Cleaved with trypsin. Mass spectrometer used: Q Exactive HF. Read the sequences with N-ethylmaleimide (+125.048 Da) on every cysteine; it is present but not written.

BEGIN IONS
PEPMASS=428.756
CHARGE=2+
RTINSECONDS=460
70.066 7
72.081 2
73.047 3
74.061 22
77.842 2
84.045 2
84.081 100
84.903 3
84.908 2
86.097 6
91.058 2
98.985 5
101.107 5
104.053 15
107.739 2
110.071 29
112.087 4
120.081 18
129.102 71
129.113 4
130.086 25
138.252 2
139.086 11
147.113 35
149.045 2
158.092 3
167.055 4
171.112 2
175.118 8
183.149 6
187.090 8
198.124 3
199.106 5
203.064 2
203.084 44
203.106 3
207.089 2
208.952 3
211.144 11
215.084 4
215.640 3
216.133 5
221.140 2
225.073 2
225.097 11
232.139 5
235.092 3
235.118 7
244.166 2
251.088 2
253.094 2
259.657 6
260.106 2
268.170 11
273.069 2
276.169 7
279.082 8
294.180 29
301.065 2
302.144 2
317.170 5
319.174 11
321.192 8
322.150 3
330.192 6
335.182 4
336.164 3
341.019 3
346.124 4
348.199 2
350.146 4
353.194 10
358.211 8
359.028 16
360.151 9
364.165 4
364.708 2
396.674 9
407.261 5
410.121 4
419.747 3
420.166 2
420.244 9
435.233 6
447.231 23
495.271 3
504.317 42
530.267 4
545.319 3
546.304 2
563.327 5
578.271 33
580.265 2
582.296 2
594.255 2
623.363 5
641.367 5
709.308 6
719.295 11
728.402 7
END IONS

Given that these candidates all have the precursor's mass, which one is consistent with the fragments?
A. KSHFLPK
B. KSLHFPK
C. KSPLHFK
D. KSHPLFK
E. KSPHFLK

Result: D, KSHPLFK. b and y ions matched in the spectrum: 9 for A, 7 for B, 8 for C, 11 for D and 7 for E.

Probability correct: 0.99
Annotated peaks: {"147.113": "y1+", "294.180": "y2+", "407.261": "y3+", "504.317": "y4+", "641.367": "y5+", "321.192": "y5++", "728.402": "y6+", "364.708": "y6++", "216.133": "b2+", "353.194": "b3+", "563.327": "b5+", "129.102": "y1-H2O+", "130.086": "y1-NH3+", "276.169": "y2-H2O+", "198.124": "b2-H2O+", "199.106": "b2-NH3+", "335.182": "b3-H2O+", "336.164": "b3-NH3+", "545.319": "b5-H2O+", "546.304": "b5-NH3+", "101.107": "a1+", "419.747": "precursor-H2O++", "420.244": "precursor-NH3++", "322.150": "internal-SHP", "348.199": "internal-HPL", "358.211": "internal-PLF", "435.233": "internal-SHPL", "495.271": "internal-HPLF", "70.066": "immonium P", "84.081": "immonium K-NH3", "86.097": "immonium L/I", "110.071": "immonium H", "120.081": "immonium F"}
Likely interfering peptide: M[Oxidation]MMQSGR, charge 2, m/z 428.68; its peaks: y1+ 175.118, y2+ 232.139, b2+ 279.082, y3+ 319.174, b3+ 410.121, y4+ 447.231, y5+ 578.271, y6+ 709.308